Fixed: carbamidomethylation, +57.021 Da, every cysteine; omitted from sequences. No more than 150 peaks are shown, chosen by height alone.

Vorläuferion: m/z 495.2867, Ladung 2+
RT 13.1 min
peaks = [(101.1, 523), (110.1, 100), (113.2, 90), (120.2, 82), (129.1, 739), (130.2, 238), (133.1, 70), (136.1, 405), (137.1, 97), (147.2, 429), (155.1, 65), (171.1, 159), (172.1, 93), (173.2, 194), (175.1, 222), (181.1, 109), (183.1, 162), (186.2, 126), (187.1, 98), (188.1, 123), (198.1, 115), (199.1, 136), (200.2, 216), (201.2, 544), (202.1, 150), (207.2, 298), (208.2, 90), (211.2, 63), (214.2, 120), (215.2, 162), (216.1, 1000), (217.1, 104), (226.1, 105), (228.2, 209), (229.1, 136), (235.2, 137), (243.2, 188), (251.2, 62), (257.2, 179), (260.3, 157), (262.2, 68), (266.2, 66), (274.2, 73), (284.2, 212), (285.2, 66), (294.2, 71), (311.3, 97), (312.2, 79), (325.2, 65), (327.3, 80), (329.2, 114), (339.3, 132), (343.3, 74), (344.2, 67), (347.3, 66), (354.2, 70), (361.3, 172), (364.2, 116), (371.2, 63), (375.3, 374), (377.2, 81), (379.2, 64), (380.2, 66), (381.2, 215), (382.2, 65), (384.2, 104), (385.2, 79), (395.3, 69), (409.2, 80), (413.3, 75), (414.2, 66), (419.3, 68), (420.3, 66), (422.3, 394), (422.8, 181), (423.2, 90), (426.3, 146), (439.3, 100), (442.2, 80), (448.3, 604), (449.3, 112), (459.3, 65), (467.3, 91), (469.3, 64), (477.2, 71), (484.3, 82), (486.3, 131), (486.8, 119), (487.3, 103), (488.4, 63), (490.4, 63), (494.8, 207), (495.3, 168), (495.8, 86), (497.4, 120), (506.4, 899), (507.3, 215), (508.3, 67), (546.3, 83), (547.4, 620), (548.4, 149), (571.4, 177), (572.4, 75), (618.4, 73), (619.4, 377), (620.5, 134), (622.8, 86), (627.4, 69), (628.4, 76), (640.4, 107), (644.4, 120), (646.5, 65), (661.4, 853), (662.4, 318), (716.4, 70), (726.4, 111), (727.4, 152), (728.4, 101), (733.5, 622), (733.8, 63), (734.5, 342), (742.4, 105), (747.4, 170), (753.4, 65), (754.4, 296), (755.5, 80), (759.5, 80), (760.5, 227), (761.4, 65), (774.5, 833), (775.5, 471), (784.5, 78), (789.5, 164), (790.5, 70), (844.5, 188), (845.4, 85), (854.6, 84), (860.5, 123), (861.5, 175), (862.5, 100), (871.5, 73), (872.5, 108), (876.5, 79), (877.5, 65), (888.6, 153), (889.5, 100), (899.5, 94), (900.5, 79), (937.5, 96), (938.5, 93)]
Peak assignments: 129.1 is y1-H2O, 147.2 is y1, 188.1 is a2, 198.1 is b2-H2O, 199.1 is b2-NH3, 216.1 is b2, 243.2 is y2-NH3, 260.3 is y2, 274.2 is y5(2+), 311.3 is b3-H2O, 329.2 is b3, 343.3 is y3-H2O, 361.3 is y3, 426.3 is b4-NH3, 448.3 is y4, 449.3 is y4+i, 486.3 is p-H2O(2+), 547.4 is y5, 548.4 is y5+i, 644.4 is y6-NH3, 661.4 is y6, 662.4 is y6+i, 774.5 is y7, 775.5 is y7+i, 871.5 is y8-NH3, 888.6 is y8, 889.5 is y8+i
Plausible peptides:
  TNLNVSTIK - 99%
Modifications: none
Chemical formula: C42H76N12O15
Intensity explained: 32%
Bond coverage: 8 of 8
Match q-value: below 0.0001
Taxon: Nitrosopumilus maritimus
Precursor neutral mass: 988.559 Da
Residues the ladder does not order: none

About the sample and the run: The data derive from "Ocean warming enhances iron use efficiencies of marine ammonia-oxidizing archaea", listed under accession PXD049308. The biological source of the sample is Nitrosopumilus maritimus SCM1. Sample details: strain: SCM1; material: whole cells; medium: trace metal clean medium with 1 mM ammonia. Proteins were proteolysed with trypsin. Spectrometer: Orbitrap Fusion. Low-resolution MS/MS; allow 0.5 m/z on fragment masses.